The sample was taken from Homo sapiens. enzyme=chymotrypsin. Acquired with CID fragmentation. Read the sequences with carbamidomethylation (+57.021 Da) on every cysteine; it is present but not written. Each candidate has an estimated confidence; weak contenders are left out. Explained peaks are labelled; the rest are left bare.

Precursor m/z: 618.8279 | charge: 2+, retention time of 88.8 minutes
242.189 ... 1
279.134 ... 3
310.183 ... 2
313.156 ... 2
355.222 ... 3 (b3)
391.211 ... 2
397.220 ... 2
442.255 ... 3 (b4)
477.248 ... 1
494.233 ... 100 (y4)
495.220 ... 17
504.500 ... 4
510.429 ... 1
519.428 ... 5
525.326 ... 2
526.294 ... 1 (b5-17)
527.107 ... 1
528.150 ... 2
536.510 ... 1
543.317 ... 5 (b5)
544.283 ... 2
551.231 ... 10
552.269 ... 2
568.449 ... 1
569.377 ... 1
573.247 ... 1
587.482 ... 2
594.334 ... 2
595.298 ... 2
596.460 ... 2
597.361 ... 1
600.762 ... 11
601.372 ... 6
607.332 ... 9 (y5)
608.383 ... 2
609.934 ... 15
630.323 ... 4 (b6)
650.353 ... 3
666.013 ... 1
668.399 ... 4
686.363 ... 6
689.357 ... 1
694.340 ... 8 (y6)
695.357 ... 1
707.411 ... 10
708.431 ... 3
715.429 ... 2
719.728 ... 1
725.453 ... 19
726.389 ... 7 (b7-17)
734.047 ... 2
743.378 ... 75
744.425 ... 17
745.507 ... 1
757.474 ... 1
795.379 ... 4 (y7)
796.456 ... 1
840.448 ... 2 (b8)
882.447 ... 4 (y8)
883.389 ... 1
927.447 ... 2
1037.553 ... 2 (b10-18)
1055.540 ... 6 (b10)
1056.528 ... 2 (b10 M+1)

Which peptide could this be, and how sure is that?
LQLSTSLPSQY (confidence 0.99)

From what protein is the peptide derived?
Lysosomal alpha-glucosidase (GAA, P10253), residues 246 to 256.

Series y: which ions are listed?
y4, y5, y6, y7 and y8.